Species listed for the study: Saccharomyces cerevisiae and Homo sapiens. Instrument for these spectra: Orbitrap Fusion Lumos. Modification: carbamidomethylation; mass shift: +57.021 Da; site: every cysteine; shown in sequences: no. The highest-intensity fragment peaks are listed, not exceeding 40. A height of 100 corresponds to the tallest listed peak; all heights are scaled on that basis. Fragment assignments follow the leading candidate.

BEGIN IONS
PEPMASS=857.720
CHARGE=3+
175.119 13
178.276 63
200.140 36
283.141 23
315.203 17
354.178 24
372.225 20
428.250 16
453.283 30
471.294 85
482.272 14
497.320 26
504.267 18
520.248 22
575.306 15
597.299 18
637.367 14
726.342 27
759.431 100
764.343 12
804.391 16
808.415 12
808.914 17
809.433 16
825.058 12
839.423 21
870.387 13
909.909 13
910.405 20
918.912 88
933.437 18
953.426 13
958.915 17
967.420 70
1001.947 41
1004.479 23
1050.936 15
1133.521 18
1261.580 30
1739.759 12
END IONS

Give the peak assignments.
175.119 -> y1 | 520.248 -> y5 | 804.391 -> y8 | 933.437 -> y9 | 1004.479 -> y10 | 1133.521 -> y11 | 1261.580 -> y12 | 764.343 -> y14++ | 1739.759 -> y16 | 870.387 -> y16++ | 918.912 -> y17++ | 1050.936 -> y19++ | 372.225 -> b4 | 471.294 -> b5 | 909.909 -> y17-H2O++ | 910.405 -> y17-NH3++ | 953.426 -> y18-H3PO4++ | 1001.947 -> y19-H3PO4++ | 453.283 -> b5-H2O | 637.367 -> b7-H3PO4 | 825.058 -> prec-H3PO4+++ | 200.140 -> int. AK

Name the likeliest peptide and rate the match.
1. ATAKVPS[Phospho]PPDEHQEAENAVSSGNR (high)

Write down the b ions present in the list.
b4 and b5.